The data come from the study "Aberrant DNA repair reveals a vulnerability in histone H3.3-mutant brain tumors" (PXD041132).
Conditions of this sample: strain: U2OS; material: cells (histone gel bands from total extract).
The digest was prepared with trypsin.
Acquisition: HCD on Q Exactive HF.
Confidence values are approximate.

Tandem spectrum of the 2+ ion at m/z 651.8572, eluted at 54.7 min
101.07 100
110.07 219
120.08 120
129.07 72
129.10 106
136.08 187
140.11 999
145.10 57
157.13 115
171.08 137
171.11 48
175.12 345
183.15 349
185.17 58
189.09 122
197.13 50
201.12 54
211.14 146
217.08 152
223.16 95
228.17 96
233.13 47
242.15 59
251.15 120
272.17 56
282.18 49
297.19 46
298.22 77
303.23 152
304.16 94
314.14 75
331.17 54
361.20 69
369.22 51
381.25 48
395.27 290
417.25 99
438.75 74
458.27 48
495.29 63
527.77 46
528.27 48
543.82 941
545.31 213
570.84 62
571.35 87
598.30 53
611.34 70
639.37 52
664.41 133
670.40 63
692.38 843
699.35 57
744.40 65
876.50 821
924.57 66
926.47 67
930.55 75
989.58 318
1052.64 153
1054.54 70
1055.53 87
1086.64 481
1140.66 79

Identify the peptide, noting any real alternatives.
TDPLK[Propionyl]FQIER
How sure: 0.90

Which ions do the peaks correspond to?
  101.07 Q immonium
  120.08 F immonium
  175.12 y1
  183.15 internal PL-CO
  189.09 a2
  211.14 internal PL
  217.08 b2
  242.15 internal QI
  298.22 internal LK[Propionyl]
  304.16 y2
  314.14 b3
  395.27 internal PLK[Propionyl]
  417.25 y3
  438.75 y6^2
  495.29 y7^2
  528.27 y4-NH3
  543.82 y8^2
  545.31 y4
  611.34 b5
  692.38 y5
  876.50 y6
  989.58 y7
  1086.64 y8

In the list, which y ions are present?
y1, y2, y3, y4, y5, y6, y7 and y8.

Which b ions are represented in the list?
b2, b3 and b5.